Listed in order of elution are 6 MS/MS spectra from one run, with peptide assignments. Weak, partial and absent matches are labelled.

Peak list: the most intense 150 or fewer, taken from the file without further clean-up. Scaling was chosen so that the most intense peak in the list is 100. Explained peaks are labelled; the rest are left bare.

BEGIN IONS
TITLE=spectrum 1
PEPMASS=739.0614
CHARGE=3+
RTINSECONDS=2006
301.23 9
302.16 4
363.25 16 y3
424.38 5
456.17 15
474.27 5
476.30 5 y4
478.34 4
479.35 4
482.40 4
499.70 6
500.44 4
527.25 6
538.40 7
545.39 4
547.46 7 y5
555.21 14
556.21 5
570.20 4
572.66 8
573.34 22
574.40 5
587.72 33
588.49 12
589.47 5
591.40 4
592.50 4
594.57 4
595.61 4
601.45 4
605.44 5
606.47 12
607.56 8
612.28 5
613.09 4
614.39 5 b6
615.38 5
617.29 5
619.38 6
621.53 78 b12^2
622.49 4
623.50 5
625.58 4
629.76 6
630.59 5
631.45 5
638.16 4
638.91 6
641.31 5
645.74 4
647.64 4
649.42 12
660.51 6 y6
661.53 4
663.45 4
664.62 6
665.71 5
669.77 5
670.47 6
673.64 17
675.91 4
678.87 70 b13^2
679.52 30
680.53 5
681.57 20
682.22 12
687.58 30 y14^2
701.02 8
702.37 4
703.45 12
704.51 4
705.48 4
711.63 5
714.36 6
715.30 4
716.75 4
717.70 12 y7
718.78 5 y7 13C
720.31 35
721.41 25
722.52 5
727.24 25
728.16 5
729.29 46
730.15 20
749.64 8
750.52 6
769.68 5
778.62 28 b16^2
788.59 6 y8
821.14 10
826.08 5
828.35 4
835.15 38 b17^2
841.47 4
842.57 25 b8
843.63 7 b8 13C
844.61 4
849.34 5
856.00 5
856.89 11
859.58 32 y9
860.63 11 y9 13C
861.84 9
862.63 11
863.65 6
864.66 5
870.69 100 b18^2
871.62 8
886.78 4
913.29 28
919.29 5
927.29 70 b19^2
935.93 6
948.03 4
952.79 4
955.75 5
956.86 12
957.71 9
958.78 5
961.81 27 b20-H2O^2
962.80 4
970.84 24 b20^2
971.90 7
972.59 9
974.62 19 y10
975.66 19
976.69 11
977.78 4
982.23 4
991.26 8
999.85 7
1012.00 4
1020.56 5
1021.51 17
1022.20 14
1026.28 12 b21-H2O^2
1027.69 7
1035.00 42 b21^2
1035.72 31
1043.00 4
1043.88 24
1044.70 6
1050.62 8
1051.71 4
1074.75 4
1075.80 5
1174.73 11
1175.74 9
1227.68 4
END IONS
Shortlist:
* LSSGLRIN[Deamidated]RAGDDAAGLAISEK [strong]

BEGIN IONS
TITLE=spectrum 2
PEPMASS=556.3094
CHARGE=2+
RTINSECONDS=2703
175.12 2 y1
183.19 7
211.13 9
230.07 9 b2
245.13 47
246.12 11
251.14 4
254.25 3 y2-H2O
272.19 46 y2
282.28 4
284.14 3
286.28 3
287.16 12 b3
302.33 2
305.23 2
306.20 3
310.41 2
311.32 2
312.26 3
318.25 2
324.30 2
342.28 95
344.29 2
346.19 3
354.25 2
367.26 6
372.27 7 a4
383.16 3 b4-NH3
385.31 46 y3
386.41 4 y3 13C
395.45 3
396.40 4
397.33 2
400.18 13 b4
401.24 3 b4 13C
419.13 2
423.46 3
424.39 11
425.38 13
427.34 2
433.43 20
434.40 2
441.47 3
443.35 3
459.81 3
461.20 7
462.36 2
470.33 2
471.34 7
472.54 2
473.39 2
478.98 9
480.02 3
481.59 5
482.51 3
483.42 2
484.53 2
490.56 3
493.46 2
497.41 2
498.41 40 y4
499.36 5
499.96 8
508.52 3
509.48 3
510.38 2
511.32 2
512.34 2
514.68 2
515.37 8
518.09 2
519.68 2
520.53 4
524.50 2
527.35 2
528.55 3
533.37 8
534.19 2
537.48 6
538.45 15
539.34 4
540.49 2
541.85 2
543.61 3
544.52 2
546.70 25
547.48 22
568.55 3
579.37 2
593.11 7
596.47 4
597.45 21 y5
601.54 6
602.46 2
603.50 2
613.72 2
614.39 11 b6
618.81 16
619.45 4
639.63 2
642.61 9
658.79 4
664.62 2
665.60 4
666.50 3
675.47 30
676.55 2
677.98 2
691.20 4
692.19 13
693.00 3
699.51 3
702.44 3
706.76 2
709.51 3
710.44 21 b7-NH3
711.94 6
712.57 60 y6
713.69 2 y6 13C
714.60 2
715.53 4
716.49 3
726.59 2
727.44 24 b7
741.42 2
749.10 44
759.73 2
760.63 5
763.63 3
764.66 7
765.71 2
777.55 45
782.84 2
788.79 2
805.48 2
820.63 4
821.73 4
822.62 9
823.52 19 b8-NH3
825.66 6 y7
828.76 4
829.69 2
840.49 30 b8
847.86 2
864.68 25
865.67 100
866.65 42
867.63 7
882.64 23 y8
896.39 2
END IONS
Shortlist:
* NDGLDVLIPR [very strong]

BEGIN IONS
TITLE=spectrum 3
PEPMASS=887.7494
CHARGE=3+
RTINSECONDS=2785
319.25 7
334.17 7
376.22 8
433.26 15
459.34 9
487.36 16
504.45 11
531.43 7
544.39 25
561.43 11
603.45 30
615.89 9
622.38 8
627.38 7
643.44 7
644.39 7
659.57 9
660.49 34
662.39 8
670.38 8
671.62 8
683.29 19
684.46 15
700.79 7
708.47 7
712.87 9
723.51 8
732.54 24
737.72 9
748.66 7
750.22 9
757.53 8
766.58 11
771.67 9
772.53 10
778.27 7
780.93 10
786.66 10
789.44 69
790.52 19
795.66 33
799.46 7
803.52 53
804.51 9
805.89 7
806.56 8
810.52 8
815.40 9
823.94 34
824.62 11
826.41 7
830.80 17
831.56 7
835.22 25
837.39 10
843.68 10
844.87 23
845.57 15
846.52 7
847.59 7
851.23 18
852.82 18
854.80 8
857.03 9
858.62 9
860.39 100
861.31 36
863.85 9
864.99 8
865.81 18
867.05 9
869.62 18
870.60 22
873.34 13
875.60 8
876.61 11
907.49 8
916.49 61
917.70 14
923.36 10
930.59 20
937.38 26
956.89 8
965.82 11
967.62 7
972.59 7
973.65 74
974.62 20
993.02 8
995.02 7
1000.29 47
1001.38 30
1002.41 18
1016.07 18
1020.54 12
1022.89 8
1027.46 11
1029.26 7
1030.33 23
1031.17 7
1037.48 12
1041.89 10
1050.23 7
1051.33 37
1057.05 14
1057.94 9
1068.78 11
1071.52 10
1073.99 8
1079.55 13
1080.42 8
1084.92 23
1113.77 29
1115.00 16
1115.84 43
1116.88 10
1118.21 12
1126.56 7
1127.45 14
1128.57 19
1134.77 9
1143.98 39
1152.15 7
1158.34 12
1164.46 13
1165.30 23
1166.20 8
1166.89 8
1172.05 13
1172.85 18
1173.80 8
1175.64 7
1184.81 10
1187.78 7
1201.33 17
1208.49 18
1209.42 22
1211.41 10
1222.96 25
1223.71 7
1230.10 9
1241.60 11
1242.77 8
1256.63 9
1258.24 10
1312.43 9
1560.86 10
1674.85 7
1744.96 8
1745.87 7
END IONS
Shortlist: no confident match

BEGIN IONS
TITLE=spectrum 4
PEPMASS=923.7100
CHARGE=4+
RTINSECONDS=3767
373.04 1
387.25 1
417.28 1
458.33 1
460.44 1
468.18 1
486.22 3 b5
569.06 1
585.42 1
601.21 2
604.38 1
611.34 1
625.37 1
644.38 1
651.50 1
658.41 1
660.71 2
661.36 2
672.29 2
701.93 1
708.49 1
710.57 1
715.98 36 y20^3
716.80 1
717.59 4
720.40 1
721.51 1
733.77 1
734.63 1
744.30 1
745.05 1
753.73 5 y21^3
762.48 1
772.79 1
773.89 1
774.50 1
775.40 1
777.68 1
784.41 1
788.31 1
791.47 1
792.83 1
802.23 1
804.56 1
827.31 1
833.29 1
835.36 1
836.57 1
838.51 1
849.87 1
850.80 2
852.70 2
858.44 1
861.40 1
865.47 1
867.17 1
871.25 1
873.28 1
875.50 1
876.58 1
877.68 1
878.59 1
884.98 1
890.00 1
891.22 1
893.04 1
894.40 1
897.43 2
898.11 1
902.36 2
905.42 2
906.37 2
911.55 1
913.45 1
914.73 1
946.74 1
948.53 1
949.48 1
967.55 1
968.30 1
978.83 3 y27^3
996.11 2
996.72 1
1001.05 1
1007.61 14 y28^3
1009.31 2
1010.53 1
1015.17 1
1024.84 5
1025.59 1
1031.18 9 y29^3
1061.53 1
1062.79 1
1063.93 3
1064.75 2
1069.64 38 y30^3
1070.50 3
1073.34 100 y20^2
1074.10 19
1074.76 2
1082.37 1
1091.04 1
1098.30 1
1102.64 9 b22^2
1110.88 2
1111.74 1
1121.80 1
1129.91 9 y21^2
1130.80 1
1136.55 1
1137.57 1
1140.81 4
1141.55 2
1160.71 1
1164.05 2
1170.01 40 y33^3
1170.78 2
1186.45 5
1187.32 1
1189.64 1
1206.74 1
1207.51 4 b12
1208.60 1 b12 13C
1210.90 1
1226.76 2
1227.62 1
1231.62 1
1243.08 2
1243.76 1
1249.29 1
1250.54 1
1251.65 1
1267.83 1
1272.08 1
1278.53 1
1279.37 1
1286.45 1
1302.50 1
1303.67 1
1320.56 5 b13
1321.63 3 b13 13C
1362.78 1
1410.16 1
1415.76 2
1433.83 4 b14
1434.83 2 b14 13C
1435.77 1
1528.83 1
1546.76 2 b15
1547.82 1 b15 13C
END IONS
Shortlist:
* AISDVDASDFDALLIPGGFSPDLLR[Deamidated]ADDRPGEFAK [weak]
* AISDVDASDFDALLIPGGFSPDLLRADDR[Deamidated]PGEFAK [very weak]
The fragments leave the site open.

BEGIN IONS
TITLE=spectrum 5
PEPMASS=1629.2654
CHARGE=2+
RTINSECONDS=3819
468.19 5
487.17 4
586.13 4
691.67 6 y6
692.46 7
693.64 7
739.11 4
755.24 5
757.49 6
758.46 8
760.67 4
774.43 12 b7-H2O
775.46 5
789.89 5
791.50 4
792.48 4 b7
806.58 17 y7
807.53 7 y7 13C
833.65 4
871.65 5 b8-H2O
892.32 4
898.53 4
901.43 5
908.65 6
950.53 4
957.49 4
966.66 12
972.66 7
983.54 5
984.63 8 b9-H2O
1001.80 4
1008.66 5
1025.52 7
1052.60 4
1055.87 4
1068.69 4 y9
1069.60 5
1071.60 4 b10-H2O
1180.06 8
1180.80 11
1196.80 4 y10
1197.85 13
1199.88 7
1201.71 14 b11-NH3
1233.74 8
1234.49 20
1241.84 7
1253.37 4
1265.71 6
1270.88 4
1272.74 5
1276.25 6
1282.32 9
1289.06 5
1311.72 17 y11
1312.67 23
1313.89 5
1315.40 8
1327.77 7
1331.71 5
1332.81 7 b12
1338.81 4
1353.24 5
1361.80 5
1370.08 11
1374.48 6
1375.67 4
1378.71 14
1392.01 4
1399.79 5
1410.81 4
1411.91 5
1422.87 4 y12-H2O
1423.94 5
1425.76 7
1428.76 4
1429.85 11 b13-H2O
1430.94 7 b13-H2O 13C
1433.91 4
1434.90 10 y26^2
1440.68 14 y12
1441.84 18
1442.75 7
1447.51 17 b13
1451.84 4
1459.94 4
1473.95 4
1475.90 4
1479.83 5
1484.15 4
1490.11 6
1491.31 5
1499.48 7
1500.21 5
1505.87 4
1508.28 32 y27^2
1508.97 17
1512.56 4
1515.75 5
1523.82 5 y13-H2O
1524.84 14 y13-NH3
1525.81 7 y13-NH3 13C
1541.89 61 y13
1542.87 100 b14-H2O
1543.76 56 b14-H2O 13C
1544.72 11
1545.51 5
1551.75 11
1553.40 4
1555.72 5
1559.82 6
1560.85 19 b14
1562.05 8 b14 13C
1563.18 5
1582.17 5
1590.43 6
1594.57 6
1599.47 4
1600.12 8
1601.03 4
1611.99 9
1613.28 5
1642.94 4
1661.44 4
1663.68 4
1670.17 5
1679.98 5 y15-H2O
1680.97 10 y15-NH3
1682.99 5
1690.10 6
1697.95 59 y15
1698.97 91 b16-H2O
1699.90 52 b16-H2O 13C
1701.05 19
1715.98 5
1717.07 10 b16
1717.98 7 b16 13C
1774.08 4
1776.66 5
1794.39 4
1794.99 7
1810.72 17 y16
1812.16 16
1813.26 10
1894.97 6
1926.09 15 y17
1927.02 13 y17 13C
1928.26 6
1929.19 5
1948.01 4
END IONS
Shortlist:
* EIFEGN[Deamidated]TPLSENDIGVTEDQFDDAVNFLK [moderate]
* EIFEGNTPLSEN[Deamidated]DIGVTEDQFDDAVNFLK [very weak]
The fragments leave the site open.

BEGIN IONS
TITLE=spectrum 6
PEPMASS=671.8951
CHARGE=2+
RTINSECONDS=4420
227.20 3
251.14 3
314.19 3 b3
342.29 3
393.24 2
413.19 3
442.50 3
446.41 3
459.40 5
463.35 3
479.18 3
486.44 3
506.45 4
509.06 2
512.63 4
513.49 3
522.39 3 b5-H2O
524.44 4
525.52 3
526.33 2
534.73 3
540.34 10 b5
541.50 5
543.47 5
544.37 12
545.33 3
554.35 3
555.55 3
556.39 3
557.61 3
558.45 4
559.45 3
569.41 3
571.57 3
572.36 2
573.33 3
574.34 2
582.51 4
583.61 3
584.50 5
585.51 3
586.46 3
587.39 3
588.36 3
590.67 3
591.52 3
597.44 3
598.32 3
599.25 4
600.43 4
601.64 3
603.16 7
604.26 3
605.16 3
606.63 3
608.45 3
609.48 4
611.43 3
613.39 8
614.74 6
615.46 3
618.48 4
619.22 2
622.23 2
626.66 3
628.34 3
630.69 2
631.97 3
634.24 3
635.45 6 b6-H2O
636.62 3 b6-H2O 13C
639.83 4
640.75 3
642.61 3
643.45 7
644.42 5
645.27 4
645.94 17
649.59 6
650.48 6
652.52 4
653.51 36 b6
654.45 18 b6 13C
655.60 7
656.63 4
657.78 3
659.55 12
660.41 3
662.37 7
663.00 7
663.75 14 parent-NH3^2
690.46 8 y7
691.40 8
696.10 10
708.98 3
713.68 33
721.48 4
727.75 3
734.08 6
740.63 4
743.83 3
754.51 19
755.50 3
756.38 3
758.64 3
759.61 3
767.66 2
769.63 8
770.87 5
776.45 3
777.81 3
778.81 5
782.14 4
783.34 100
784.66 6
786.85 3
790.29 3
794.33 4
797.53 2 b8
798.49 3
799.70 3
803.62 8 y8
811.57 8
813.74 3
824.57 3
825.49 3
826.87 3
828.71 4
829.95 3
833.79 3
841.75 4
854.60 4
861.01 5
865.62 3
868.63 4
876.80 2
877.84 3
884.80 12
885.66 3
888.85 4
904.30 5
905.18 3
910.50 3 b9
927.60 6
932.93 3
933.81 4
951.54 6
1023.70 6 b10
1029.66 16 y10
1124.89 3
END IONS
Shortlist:
* SLLPELSGLITSL [weak]

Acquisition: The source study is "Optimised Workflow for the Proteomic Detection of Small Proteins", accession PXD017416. Sampled organism(s): Bacillus subtilis subsp. subtilis str. 168. Recorded for this sample: strain: 168 trp+; material: cells (intracellular proteins); extract: Lys-C digest; method: LTQ Orbitrap Elite, CID. These are CID spectra. Fragment tolerance: 0.5 m/z.